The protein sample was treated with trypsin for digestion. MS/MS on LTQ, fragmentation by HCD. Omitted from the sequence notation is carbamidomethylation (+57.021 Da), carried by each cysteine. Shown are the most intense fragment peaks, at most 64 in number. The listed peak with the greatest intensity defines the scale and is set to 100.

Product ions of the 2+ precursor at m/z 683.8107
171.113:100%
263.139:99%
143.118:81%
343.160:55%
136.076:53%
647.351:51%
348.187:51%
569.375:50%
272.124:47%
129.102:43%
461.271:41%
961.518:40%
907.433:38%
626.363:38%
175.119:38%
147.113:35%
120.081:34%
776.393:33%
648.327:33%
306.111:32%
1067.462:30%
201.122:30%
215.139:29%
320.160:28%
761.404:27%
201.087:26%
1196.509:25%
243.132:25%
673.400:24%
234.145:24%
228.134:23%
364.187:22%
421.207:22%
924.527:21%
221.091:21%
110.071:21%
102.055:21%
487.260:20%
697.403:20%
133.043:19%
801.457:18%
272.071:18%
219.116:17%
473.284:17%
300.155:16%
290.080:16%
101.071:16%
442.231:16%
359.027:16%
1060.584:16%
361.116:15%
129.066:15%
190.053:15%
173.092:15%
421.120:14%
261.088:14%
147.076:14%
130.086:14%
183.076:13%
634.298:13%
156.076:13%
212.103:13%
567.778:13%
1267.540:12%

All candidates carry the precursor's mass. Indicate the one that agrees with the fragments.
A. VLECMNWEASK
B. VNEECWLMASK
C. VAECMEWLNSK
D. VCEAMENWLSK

Result: C, VAECMEWLNSK. Matched ions (b and y): 3 for A, 4 for B, 12 for C and 6 for D.

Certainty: 99%
Peaks accounted for:
m/z 102.055: Imm-E
m/z 129.102: y(1)-H2O
m/z 130.086: y(1)-NH3
m/z 133.043: Imm-C(cam)
m/z 143.118: a(2)
m/z 147.113: y(1)
m/z 171.113: b(2)
m/z 234.145: y(2)
m/z 300.155: b(3)
m/z 348.187: y(3)
m/z 361.116: internal AEC
m/z 421.120: internal ECM
m/z 461.271: y(4)
m/z 647.351: y(5)
m/z 776.393: y(6)
m/z 907.433: y(7)
m/z 1067.462: y(8)
m/z 1196.509: y(9)
m/z 1267.540: y(10)